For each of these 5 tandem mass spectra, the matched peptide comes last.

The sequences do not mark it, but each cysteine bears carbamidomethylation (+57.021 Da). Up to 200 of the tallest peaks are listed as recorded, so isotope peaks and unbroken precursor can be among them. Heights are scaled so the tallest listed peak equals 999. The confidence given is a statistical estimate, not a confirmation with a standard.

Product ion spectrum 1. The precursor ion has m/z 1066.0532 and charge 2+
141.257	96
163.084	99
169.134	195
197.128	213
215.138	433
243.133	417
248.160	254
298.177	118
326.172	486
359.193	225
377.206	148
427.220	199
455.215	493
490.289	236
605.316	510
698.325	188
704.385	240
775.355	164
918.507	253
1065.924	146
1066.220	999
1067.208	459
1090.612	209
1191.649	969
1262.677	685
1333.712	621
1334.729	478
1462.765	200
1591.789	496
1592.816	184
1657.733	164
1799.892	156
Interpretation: LETPVEEAATTATIVDIETK
Probability: 99%
Elemental formula: C92H155N21O36; Protein match: Uncharacterized protein LOC113503913 isoform X1 (LOC113503913, A0A7E5WM65); Protein positions: 970-989; Taxon: Trichoplusia ni
Explained peaks: internal PV-CO = 169.134, internal PV = 197.128, a2 = 215.138, b2 = 243.133, y2 = 248.160, internal TPV = 298.177, b3-H2O = 326.172, y3-H2O = 359.193, y3 = 377.206, internal ETPV = 427.220, internal PVEE = 455.215, y4 = 490.289, y5 = 605.316, y6 = 704.385, y8 = 918.507, y10 = 1090.612, y11 = 1191.649, y12 = 1262.677, y13 = 1333.712, y14 = 1462.765, y15 = 1591.789

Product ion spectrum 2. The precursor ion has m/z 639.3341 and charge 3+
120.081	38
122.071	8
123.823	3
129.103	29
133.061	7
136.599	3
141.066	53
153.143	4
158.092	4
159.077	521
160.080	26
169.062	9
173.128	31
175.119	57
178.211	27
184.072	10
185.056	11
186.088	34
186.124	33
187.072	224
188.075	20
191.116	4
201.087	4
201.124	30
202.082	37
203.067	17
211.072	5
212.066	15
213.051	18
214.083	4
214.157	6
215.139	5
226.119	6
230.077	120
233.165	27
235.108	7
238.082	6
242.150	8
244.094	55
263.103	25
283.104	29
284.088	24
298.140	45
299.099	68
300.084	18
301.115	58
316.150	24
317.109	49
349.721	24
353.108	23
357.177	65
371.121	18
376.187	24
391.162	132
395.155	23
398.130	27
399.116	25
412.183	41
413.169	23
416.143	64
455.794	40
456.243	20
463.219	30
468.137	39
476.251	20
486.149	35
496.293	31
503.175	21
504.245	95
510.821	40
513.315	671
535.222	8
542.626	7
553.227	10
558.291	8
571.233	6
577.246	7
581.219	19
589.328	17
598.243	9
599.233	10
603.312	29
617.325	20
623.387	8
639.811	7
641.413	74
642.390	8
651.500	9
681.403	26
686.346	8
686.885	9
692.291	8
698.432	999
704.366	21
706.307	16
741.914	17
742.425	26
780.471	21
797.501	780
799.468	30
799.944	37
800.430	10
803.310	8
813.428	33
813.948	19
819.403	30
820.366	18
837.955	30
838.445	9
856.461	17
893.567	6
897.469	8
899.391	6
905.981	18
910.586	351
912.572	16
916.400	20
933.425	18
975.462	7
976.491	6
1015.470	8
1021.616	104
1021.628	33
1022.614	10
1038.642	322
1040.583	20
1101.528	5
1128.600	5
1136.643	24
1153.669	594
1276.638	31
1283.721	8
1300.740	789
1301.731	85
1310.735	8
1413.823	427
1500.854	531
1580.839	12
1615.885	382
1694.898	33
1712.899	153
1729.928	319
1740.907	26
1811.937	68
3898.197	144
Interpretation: DANDSLFDQLVGKPQLR
Probability: 99%
Elemental formula: C83H134N24O28; Protein match: Serine/arginine repetitive matrix protein 2-like (LOC113508830, A0A7E5X5N9); Protein positions: 1035-1051; Taxon: Trichoplusia ni
Explained peaks: Imm-F = 120.081, y1-NH3 = 158.092, a2 = 159.077, a2 13C = 160.080, b2-H2O = 169.062, internal SL-CO = 173.128, y1 = 175.119, internal DS-H2O = 185.056, internal AN = 186.088, internal GK = 186.124, b2 = 187.072, b2 13C = 188.075, internal SL = 201.124, internal ND-CO = 202.082, internal DS = 203.067, internal QL-CO = 214.157, internal PQ = 226.119, internal ND = 230.077, internal FD-CO = 235.108, internal QL = 242.150, internal DQ = 244.094, internal FD = 263.103, b3-H2O = 283.104, b3-NH3 = 284.088, internal DSL-H2O = 298.140, internal NDS-H2O = 299.099, b3 = 301.115, internal DSL = 316.150, internal NDS = 317.109, y6²⁺ = 349.721, internal DQL = 357.177, internal LFD = 376.187, internal FDQ = 391.162, b4-H2O = 398.130, b4-NH3 = 399.116, b4 = 416.143, y8²⁺ = 455.794, internal DQLV = 456.243, internal DSLF = 463.219, b5-NH3 = 486.149, y4-NH3 = 496.293, b5 = 503.175, internal LFDQ = 504.245, y4 = 513.315, b6-H2O = 598.243, b6-NH3 = 599.233, y5 = 641.413, y6-NH3 = 681.403, y6 = 698.432, y13-NH3²⁺ = 742.425, y7-NH3 = 780.471, y7 = 797.501, y15-H2O²⁺ = 856.461, y8 = 910.586, y9-NH3 = 1021.616, y9-NH3 13C = 1022.614, y9 = 1038.642, y10-NH3 = 1136.643, y10 = 1153.669, y11-NH3 = 1283.721, y11 = 1300.740, y12 = 1413.823, y13 = 1500.854, y14 = 1615.885, y15-NH3 = 1712.899, y15 = 1729.928

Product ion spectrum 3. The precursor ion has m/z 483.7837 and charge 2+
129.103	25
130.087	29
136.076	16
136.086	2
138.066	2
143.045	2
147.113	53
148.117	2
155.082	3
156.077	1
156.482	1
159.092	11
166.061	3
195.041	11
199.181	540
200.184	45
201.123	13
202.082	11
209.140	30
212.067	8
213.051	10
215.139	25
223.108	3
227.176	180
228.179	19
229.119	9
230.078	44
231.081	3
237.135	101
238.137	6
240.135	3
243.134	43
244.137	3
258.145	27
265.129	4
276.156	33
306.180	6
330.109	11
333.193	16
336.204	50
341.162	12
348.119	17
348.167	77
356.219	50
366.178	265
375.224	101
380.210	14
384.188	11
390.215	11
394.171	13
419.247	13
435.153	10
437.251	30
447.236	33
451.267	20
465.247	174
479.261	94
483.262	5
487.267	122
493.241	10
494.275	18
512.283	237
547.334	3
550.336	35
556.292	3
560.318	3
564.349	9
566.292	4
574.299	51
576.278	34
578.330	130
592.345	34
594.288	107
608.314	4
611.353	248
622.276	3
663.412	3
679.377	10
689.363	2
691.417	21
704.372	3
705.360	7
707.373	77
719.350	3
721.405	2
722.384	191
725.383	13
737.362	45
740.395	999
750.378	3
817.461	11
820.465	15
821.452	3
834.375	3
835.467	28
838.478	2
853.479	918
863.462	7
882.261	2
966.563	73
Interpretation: ILEVHVEK
Probability: 99%
Elemental formula: C44H75N11O13; Protein match: DnaJ homolog subfamily A member 2-like (LOC113501015, A0A7E5WAV9); Protein positions: 210-217; Taxon: Trichoplusia ni
Explained peaks: y1-H2O = 129.103, y1-NH3 = 130.087, y1 = 147.113, y1 13C = 148.117, a2 = 199.181, a2 13C = 200.184, internal EV-CO = 201.123, internal VH-CO = 209.140, internal LE-CO = 215.139, b2 = 227.176, b2 13C = 228.179, internal EV = 229.119, internal VH = 237.135, internal VH 13C = 238.137, internal LE = 243.134, internal LE 13C = 244.137, y2-H2O = 258.145, y2 = 276.156, y5²⁺ = 306.180, internal VHV = 336.204, internal EVH-H2O = 348.167, b3 = 356.219, internal EVH = 366.178, y3 = 375.224, internal EVHV = 465.247, internal LEVH = 479.261, y4-H2O = 494.275, y4 = 512.283, a5 = 564.349, b5 = 592.345, y5 = 611.353, b6 = 691.417, y6-H2O = 722.384, y6 = 740.395, b7 = 820.465, y7-H2O = 835.467, y7 = 853.479, p = 966.563

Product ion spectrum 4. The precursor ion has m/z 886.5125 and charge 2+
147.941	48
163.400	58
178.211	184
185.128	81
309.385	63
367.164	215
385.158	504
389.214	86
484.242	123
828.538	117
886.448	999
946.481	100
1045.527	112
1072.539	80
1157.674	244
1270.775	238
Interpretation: [Acetyl]-ASTTVIETVTITRPLK
Probability: 90%
Elemental formula: C78H138N20O26; Protein match: Transmembrane protein 47 isoform X2 (LOC113498443, A0A7E5W0T9); Protein positions: 2-17; Taxon: Trichoplusia ni
Explained peaks: b5-H2O = 484.242, y7 = 828.538, b10 = 1045.527, y10 = 1157.674, y11 = 1270.775

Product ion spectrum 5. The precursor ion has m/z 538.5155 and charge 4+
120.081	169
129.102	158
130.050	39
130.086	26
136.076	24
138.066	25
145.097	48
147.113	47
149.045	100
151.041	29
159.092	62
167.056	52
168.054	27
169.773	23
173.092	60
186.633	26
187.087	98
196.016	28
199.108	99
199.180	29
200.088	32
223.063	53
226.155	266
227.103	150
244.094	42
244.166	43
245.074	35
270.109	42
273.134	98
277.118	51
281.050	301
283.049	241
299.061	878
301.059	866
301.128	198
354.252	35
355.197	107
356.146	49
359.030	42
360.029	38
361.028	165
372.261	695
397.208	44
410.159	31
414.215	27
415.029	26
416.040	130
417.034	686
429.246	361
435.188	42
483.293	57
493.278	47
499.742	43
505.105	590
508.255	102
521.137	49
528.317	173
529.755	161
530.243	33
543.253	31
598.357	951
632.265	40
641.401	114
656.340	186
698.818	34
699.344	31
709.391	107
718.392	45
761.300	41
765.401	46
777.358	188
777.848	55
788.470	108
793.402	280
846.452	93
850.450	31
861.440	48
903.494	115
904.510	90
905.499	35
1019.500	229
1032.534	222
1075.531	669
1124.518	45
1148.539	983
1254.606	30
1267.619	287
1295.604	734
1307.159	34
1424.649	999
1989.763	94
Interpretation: HYIELHPEEFEEPEPKK
Probability: 99%
Elemental formula: C99H143N23O31; Protein match: NADH dehydrogenase [ubiquinone] 1 subunit C2 (LOC113497614, A0A7E5VXK5); Protein positions: 89-105; Taxon: Trichoplusia ni
Explained peaks: Imm-F = 120.081, y1-H2O = 129.102, y1-NH3 = 130.086, Imm-Y = 136.076, y1 = 147.113, y3²⁺ = 186.633, internal PE-CO = 199.108, internal PK = 226.155, internal PE = 227.103, a2 = 273.134, internal EF = 277.118, b2 = 301.128, y3-H2O = 354.252, y6-H2O²⁺ = 355.197, internal PEE = 356.146, y3 = 372.261, b6²⁺ = 397.208, b3 = 414.215, y4-H2O = 483.293, internal IELH = 493.278, b4 = 543.253, y5 = 598.357, b5 = 656.340, y6-H2O = 709.391, internal PEEFEE = 761.300, a6 = 765.401, b12²⁺ = 777.358, b6 = 793.402, b8 = 1019.500, b9 = 1148.539, a10 = 1267.619, b10 = 1295.604, b11 = 1424.649

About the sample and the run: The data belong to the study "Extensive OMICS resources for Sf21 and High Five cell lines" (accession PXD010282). Species listed for the study: Spodoptera frugiperda and Trichoplusia ni. Proteins were subjected to digestion with trypsin. Fragment peaks have been charge-reduced to 1+ wherever their charge could be determined.